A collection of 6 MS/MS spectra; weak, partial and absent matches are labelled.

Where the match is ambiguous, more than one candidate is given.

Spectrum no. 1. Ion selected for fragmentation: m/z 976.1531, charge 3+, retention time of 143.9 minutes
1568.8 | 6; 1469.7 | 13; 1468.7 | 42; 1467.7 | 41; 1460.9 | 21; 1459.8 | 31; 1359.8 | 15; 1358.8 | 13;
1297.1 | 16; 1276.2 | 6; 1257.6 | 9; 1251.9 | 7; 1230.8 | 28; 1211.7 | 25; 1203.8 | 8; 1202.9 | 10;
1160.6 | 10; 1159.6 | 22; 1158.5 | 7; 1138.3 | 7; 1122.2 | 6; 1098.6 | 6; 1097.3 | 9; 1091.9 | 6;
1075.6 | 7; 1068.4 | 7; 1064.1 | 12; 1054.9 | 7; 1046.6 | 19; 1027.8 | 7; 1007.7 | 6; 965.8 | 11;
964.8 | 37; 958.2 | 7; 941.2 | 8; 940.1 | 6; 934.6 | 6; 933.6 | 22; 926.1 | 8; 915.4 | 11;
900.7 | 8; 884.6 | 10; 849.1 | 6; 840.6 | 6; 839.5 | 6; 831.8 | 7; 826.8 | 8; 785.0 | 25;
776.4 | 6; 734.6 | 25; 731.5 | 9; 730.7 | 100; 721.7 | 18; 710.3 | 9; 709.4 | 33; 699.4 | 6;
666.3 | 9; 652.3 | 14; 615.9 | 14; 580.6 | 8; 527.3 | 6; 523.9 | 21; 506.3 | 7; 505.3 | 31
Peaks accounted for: 505.3 = y4, 652.3 = y5 +F, 709.4 = y6 +G, 1257.6 = y10, 1467.7 = y12 +PI, 734.6 = y12++, 1568.8 = y13 +T, 785.0 = y13++, 849.1 = y14++ +Q, 884.6 = y15++ +A, 941.2 = y16++ +L, 666.3 = b4, 933.6 = b7 +GPI, 1046.6 = b8 +L, 523.9 = b8++, 1159.6 = b9 +L, 1230.8 = b10 +A, 615.9 = b10++, 1358.8 = b11 +Q, 1459.8 = b12 +T, 730.7 = b12++, 1138.3 = b19++, 1211.7 = b20++ +F, 1297.1 = b22++ +GI, 1122.2 = y20-H2O++, 721.7 = b12-H2O++, 915.4 = b15++ or b7-H2O, 506.3 = y4 13C, 710.3 = y6 13C, 934.6 = b7 13C, 1160.6 = b9 13C, 1460.9 = b12 13C, 1468.7 = y12 13C
Peptide: (+229.16)-GYTN(+0.98)GPILLAQTPIC(+57.02)DC(+57.02)LGFGIC(+57.02)R (probable)
Mods: a TMT 6/10/11-plex tag on the N-terminus, deamidation on N4, carbamidomethylation on C15, carbamidomethylation on C17 and carbamidomethylation on C23
Residues the ladder does not order: G1-N4, G5-I7, P13-I14, C15-L18, G21-I22, C23-R24

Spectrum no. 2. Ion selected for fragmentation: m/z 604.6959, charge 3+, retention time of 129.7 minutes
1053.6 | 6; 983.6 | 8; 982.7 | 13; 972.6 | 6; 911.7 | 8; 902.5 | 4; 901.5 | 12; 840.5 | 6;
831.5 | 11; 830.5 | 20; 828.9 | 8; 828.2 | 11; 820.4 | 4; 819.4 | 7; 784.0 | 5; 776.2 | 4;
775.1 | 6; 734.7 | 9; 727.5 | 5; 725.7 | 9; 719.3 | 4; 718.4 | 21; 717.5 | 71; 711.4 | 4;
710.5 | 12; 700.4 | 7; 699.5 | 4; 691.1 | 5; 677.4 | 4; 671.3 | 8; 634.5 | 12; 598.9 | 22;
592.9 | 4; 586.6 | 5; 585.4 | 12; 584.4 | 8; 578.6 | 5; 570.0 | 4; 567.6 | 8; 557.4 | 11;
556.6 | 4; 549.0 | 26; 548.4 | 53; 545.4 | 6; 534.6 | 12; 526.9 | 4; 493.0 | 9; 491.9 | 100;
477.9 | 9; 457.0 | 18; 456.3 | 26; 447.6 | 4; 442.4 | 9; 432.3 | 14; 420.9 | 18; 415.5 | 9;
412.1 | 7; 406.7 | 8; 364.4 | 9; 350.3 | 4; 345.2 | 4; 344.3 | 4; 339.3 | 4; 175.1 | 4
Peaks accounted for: 175.1 = y1 +R, 345.2 = y3 +VA, 432.3 = y4 +S, 545.4 = y5 +L, 717.5 = y7 +N(+0.98)G, 830.5 = y8 +L, 901.5 = y9 +A, 972.6 = y10 +A, 727.5 = b4, 364.4 = b4++, 840.5 = b5 +L, 420.9 = b5++, 911.7 = b6 +A, 456.3 = b6++, 982.7 = b7 +A, 491.9 = b7++, 548.4 = b8++ +L, 634.5 = b10++ +N(+0.98)G, 691.1 = b11++ +L, 734.7 = b12++ +S, 784.0 = b13++ +V, 819.4 = b14++ +A, 584.4 = y6-H2O, 585.4 = y6-NH3, 700.4 = y7-NH3, 406.7 = y8-H2O++, 442.4 = y9-H2O++, 477.9 = y10-H2O++, 534.6 = y11-H2O++, 710.5 = b4-NH3, 725.7 = b12-H2O++, 598.9 = precursor-H2O+++, 711.4 = b4-NH3 13C, 718.4 = y7 13C, 831.5 = y8 13C, 902.5 = y9 13C, 983.6 = b7 13C
Peptide: (+229.16)-RPLMLAALN(+0.98)GLSVAR (probable)
Mods: a TMT 6/10/11-plex tag on the N-terminus and deamidation on N9
Residues the ladder does not order: R1-M4, N9-G10

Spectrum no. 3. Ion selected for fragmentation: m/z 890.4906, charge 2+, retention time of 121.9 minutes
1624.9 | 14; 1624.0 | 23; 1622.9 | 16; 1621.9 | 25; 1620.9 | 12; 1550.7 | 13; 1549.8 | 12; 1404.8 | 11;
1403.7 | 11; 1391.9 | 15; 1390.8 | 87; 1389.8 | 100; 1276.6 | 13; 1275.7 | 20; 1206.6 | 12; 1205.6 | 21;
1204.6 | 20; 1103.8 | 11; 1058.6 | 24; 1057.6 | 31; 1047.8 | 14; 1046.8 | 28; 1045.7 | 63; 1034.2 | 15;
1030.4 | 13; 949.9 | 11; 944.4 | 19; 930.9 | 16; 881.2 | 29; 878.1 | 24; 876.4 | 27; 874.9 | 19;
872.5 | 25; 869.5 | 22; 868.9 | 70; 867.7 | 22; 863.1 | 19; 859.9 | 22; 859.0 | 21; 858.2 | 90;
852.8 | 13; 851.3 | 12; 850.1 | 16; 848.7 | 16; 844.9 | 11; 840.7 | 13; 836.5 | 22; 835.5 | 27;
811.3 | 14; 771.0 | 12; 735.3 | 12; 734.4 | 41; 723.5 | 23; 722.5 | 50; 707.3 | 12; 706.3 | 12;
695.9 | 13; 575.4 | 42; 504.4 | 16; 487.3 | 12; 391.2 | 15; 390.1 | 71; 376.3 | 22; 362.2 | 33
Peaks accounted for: 376.3 = y1 +K(+229.16), 504.4 = y2 +Q, 575.4 = y3 +A, 722.5 = y4 +F, 835.5 = y5 +L, 1045.7 = y7 +PL, 1205.6 = y8 +C(+57.02), 1389.8 = y10 +PS, 390.1 = b1 +(+229.16)-C(+57.02), 734.4 = b4 +PSC(+57.02), 944.4 = b6 +PL, 1057.6 = b7 +L, 1204.6 = b8 +F, 1275.7 = b9 +A, 1403.7 = b10 +Q, 362.2 = a1, 706.3 = a4, 487.3 = b2 or y2-NH3, 881.2 = precursor-H2O++, 391.2 = b1 13C, 723.5 = y4 13C, 735.3 = b4 13C, 1046.8 = y7 13C, 1058.6 = b7 13C, 1206.6 = y8 13C, 1276.6 = b9 13C, 1390.8 = y10 13C, 1404.8 = b10 13C
Peptide: (+229.16)-C(+57.02)PSC(+57.02)PLLFAQK(+229.16) via the M+1 peak (confident)
Mods: a TMT 6/10/11-plex tag on the N-terminus, carbamidomethylation on C1, carbamidomethylation on C4 and a TMT 6/10/11-plex tag on K11
Residues the ladder does not order: P2-S3, P5-L6

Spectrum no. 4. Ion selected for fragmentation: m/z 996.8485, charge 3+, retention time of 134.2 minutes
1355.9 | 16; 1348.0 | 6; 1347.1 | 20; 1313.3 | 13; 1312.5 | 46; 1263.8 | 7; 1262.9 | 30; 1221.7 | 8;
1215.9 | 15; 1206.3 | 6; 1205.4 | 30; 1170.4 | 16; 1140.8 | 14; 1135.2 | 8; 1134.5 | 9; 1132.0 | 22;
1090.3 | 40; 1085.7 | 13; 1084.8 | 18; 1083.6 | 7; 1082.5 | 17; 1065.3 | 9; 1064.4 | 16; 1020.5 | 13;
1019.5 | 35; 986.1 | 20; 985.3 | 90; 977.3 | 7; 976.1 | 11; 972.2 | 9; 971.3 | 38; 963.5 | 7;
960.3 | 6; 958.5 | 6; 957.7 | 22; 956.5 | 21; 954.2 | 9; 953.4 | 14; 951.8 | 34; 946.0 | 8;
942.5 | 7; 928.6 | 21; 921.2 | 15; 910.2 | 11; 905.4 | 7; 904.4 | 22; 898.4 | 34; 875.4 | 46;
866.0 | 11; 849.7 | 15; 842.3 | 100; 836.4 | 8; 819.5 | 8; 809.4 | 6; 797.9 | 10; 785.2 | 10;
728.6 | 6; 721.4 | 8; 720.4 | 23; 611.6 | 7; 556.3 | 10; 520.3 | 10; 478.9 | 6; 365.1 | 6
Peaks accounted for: 365.1 = y3 +SC(+57.02)V, 809.4 = y7, 1019.5 = y9 +PL, 971.3 = b7, 1221.7 = b9 +IH, 611.6 = b9++, 728.6 = b11++ +PH, 785.2 = b12++ +L, 849.7 = b13++ +E, 928.6 = b15++ +TG, 985.3 = b16++ +L, 1090.3 = b18++ +PL, 1140.8 = b19++ +T, 1205.4 = b20++ +E, 1262.9 = b21++ +D, 1312.5 = b22++ +V, 875.4 = b22+++, 1355.9 = b23++ +S, 957.7 = b24+++ +C(+57.02), 953.4 = b7-H2O, 976.1 = b16-H2O++, 842.3 = b6 or b21+++, 904.4 = y8-H2O or b23+++, 972.2 = b7 13C, 1020.5 = y9 13C
Peptide: (+229.16)-SGQQLVEIHPHLETGLPLTEDVSC(+57.02)V via the M+1 peak (confident)
Mods: a TMT 6/10/11-plex tag on the N-terminus and carbamidomethylation on C24
Residues the ladder does not order: S1-E7, I8-H9, P10-H11, T14-G15, P17-L18

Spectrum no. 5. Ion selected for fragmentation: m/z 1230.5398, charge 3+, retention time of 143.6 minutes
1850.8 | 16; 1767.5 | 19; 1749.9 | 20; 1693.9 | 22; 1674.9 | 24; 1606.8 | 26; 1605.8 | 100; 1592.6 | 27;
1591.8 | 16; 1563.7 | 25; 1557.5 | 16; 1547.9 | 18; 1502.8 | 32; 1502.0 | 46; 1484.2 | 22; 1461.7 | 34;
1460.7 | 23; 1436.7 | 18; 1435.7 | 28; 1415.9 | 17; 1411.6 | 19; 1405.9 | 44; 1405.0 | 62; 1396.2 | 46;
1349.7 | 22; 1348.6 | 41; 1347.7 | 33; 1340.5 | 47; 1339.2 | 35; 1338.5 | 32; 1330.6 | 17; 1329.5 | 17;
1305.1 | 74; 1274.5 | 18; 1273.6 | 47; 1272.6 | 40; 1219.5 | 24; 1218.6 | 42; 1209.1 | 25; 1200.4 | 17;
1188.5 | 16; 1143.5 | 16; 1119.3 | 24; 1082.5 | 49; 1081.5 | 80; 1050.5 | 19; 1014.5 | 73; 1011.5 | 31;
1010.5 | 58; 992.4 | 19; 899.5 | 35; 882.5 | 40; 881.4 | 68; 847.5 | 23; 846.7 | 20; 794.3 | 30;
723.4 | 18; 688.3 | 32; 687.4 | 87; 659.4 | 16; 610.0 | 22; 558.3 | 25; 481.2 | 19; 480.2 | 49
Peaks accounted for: 480.2 = y4, 723.4 = y6 +QD, 794.3 = y7 +A, 881.4 = y8 +S, 1010.5 = y9 +E, 1081.5 = y10 +A, 1218.6 = y11 +H, 610.0 = y11++, 1347.7 = y12 +E, 1460.7 = y13 +L, 1591.8 = y14 +M, 1338.5 = y22++, 1396.2 = y23++ +D, 1502.0 = y25++ +PD, 558.3 = b4, 687.4 = b5 +E, 899.5 = b7 +PD, 1014.5 = b8 +D, 1143.5 = b9 +E, 1272.6 = b10 +E, 1435.7 = b11 +Y, 1693.9 = b13 +Q(+0.98)E, 847.5 = b13++, 1305.1 = b20++, 1340.5 = b21++ +A, 1405.0 = b22++ +E, 1484.2 = b24++ +SA, 1605.8 = b26++ +QD, 992.4 = y9-H2O, 481.2 = y4 13C, 688.3 = b5 13C, 882.5 = y8 13C, 1011.5 = y9 13C, 1082.5 = y10 13C, 1219.5 = y11 13C, 1436.7 = b11 13C
Peptide: (+229.16)-LSGAEPDDEEYQ(+0.98)EFEEMLEHAESAQDFASR (possible) or (+229.16)-LSGAEPDDEEYQEFEEMLEHAESAQDFASR via the M+1 peak (unlikely)

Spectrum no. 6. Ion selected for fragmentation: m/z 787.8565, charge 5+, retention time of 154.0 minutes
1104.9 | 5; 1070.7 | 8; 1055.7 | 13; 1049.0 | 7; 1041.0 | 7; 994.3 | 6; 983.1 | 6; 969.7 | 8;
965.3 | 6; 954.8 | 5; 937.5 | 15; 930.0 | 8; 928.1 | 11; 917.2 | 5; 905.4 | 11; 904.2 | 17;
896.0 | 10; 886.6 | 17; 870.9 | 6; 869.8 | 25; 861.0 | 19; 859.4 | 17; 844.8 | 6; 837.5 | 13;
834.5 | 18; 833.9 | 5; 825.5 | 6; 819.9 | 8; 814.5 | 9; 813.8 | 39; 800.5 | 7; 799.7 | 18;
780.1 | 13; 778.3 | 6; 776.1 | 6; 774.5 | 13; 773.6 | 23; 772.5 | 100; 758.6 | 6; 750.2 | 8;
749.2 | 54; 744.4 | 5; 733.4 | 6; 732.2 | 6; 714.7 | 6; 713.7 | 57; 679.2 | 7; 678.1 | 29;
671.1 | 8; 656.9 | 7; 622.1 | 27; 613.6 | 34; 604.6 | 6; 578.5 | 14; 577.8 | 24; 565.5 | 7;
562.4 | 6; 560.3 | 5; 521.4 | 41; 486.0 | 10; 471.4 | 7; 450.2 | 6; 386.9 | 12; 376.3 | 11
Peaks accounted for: 376.3 = y1 +K(+229.16), 562.4 = y2 +W, 772.5 = y4 +PL, 386.9 = y4++, 565.5 = y5++ +K(+229.16), 622.1 = y6++ +L, 780.1 = y16+++, 813.8 = y17+++ +T, 861.0 = y19+++ +AA, 904.2 = y20+++ +E, 521.4 = b9++, 613.6 = b11++ +LA, 713.7 = b13++ +EA, 749.2 = b14++ +A, 799.7 = b15++ +T, 930.0 = b17++ +PY, 773.6 = y4 13C
Peptide: (+229.16)-TISALAIAALAEAATPYGIESFDSVLK(+229.16)PLWK(+229.16) via the M+1 peak (probable)
Mods: a TMT 6/10/11-plex tag on the N-terminus, a TMT 6/10/11-plex tag on K27 and a TMT 6/10/11-plex tag on K31
Residues the ladder does not order: T1-A9, L10-A11, P16-Y17, G18-V25, P28-L29

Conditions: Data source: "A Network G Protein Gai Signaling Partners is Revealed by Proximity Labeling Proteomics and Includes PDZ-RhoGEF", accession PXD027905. The sample comes from Homo sapiens. The study used BioID2 proximity labeling in intact cells to find proteins that selectively interact with the GTP-bound (active) form of Gαi1. Biotinylated proteins from cells expressing BioID2-tagged Gαi1 constructs, including a constitutively active mutant, were compared by TMT 10-plex quantitative proteomics. All conditions are multiplexed in one pooled, fractionated sample. The protease here was trypsin. For these measurements the instrument was Orbitrap Fusion and fragmentation was done by CID. Fragment masses are of low resolution, good to about 0.5 m/z.